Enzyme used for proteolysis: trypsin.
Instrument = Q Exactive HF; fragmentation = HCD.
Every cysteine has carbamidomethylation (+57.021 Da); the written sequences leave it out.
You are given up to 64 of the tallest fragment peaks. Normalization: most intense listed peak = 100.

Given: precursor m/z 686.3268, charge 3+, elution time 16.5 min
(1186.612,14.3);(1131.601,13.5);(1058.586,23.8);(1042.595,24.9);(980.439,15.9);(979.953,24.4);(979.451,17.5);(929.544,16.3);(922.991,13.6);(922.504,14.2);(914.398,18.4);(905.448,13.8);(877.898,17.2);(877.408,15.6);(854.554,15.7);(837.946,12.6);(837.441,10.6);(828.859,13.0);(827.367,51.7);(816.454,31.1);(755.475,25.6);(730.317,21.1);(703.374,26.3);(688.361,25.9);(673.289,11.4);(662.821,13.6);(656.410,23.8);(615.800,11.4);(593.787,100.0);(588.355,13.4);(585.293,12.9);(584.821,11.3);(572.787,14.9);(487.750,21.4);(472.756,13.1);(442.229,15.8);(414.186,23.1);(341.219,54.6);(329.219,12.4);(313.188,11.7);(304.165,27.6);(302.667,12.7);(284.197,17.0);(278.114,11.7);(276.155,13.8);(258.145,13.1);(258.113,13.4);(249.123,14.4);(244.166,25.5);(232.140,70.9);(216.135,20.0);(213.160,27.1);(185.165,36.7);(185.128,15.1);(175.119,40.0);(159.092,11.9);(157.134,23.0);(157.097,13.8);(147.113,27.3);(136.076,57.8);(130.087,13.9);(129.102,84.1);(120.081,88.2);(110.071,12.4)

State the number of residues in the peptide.
It contains 18 residues.

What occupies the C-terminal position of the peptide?
That is arginine (R).

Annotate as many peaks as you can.
110.071: Imm-H, 120.081: Imm-F, 129.102: a2, 136.076: Imm-Y, 157.097: b2, 175.119: y1, 232.140: y2, 304.165: b3, 414.186: y7++, 615.800: b11++, 673.289: y5, 730.317: y6, 827.367: y7, 877.408: y15++, 914.398: y8, 979.451: y17++, 979.953: y17++ iso1

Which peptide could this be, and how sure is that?
VGFVFREHGNSPGYYDGR
Est. probability: 99%
Likely interfering peptide: ALQELIDEGKVR [z=2] - 185.128: b2, 313.188: b3, 442.229: b4, 703.374: y6, 816.454: y7, 929.544: y8, 1058.586: y9